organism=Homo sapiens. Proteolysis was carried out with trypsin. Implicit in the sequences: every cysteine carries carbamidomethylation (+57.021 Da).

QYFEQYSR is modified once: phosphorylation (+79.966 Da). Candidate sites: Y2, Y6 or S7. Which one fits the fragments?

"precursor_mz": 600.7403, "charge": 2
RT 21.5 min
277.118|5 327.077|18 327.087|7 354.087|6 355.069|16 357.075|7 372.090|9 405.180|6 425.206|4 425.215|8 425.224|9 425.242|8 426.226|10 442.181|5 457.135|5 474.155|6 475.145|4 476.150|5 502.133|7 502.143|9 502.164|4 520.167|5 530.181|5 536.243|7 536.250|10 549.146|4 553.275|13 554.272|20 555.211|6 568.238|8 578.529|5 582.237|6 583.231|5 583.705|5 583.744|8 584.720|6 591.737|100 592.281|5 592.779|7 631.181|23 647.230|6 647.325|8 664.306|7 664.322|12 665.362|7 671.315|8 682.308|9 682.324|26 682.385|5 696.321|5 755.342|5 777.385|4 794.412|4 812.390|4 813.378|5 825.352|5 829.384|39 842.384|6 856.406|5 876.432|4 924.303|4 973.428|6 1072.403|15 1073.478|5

Ion evidence (y4 at 553.275, y5 at 682.308 and y6 at 829.384) fits Y2, not Y6. Take y4 at 553.275, y5 at 682.308 and y6 at 829.384: this evidence fits Y2 and not S7. The modification lies on Y2, hence QY(ph)FEQYSR.

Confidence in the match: 99%
Annotation: 591.737 is parent-H2O 2+; 829.384 is y6; 631.181 is b4-NH3; 355.069 is b2-NH3; 1072.403 is y7; 553.275 is y4; 682.308 is y5; 372.090 is b2; 568.238 is internal-FEQY; 425.215 is y3; 502.133 is b3-NH3; 536.243 is y4-NH3; 664.306 is y5-H2O; 354.087 is b2-H2O; 277.118 is internal-FE